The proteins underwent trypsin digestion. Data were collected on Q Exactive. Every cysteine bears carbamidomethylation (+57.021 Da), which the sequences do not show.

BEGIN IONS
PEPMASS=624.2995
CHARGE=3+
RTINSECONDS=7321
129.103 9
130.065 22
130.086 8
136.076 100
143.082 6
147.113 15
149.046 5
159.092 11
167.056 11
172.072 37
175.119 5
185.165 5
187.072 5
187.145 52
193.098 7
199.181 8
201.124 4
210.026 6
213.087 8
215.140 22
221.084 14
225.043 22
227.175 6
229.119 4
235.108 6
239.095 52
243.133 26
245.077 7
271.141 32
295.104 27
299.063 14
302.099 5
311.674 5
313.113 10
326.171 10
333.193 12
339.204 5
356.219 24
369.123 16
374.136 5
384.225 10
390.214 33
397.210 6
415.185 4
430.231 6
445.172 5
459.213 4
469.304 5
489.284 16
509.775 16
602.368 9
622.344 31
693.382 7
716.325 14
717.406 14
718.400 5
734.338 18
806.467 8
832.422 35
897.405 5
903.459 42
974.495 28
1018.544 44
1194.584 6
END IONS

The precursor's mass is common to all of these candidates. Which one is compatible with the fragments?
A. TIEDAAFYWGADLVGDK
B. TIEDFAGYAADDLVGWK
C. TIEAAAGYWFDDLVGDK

Answer: B

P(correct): 99%
Peak labels: 147.113 is y1 +K; 333.193 is y2 +W; 390.214 is y3 +G; 489.284 is y4 +V; 602.368 is y5 +L; 832.422 is y7 +DD; 903.459 is y8 +A; 974.495 is y9 +A; 1194.584 is y11 +GY; 215.140 is b2 +TI; 459.213 is b4 +ED; 734.338 is b7 +FAG; 897.405 is b8 +Y; 129.103 is y1-H2O; 130.086 is y1-NH3; 326.171 is b3-H2O; 716.325 is b7-H2O; 187.145 is a2; 143.082 is internal AA; 187.072 is internal AD; 201.124 is internal DL-CO; 229.119 is internal DL; 235.108 is internal YA; 243.133 is internal IE; 245.077 is internal ED; 302.099 is internal ADD; 415.185 is internal ADDL; 136.076 is immonium Y; 159.092 is immonium W
Likely interfering peptide: GNVIIELLPDLAPGHVGR, charge 3, m/z 624.02; its peaks: 172.072 is b2; 175.119 is y1; 271.141 is b3; 384.225 is b4; 622.344 is y6; 693.382 is y7; 806.467 is y8; 1018.544 is y10